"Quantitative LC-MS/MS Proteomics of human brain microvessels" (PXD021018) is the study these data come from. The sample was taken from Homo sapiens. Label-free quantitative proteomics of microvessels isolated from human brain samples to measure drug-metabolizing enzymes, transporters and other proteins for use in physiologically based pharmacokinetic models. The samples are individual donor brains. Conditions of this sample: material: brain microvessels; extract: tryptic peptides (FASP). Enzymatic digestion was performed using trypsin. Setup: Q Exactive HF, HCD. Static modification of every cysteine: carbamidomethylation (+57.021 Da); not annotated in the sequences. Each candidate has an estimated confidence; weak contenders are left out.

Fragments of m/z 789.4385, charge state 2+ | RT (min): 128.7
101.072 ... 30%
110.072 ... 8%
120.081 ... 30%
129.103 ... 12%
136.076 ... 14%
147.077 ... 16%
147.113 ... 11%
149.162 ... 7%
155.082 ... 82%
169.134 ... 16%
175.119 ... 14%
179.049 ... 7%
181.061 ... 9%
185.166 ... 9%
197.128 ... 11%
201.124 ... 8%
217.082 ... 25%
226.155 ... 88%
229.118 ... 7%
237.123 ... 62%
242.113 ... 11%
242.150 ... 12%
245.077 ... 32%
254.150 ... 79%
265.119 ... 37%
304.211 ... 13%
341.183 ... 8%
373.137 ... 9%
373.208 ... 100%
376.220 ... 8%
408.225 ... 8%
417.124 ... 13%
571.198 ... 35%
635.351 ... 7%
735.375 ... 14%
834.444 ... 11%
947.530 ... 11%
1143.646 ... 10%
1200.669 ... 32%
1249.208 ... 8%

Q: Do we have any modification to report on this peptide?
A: No, nothing to report.

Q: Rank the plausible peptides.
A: TYIGPVLVSVNPYR (confidence 0.99)

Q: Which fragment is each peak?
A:
  136.076 imm(Y)
  175.119 y1
  237.123 a2
  254.150 internal-GPV
  265.119 b2
  735.375 y6
  834.444 y7
  947.530 y8
  1143.646 b11
  1200.669 y11

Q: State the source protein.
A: Unconventional myosin-Ic (MYO1C, O00159), residues 78 to 91.

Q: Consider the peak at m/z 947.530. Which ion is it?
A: It is y8 at m/z 947.530: the last 8 residues (LVSVNPYR), charge 1+.

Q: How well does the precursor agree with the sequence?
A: That is an error of +0.7 ppm, since the calculated m/z is 789.4379.

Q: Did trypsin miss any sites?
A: No.